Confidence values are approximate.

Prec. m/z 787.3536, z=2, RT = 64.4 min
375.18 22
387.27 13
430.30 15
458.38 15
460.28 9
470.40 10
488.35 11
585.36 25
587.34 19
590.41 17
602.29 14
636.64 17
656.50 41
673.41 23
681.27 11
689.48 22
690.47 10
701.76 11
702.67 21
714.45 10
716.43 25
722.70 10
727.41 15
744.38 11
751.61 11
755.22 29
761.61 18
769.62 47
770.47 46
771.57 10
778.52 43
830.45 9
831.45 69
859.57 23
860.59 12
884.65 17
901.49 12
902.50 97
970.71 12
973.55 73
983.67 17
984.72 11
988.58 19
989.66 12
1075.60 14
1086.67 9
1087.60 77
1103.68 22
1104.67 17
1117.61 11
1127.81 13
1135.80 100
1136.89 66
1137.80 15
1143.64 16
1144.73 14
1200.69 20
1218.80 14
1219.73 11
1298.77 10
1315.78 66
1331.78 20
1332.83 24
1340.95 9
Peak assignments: 778.52: p-H2O²⁺, 716.43: y6, 585.36: b5-NH3, 673.41: b6, 375.18: b3, 587.34: y5, 727.41: b7-NH3, 458.38: y4, 602.29: b5, 387.27: y3, 901.49: y8, 744.38: b7, 488.35: b4, 470.40: b4-H2O, 1086.67: y10, 460.28: a4, 830.45: y7
Rank 1: MQDLNAANEEAAMR(+10.01) (99%)
Modified residues: a heavy SILAC label on R14; Elemental formula: C55[13C]6H102N16[15N]4O24S2; Calculated mass: 1572.6900 Da; Precursor error: +1.7 ppm; Bonds covered: 9 of 13; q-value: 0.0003; From protein: 50S ribosomal protein L11 (rplK_1, A0A380DJZ9); Protein positions: 71-84; Measured neutral mass: 1572.693 Da; Residues the ladder does not order: M1-D3, A12-R14

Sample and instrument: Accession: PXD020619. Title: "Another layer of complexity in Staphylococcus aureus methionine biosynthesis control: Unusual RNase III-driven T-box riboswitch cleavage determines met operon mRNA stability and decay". The sample comes from Staphylococcus aureus subsp. aureus str. Newman. Digestion protease: trypsin. Fragmented by CID. The fragment scans are low resolution (about ±0.5 m/z).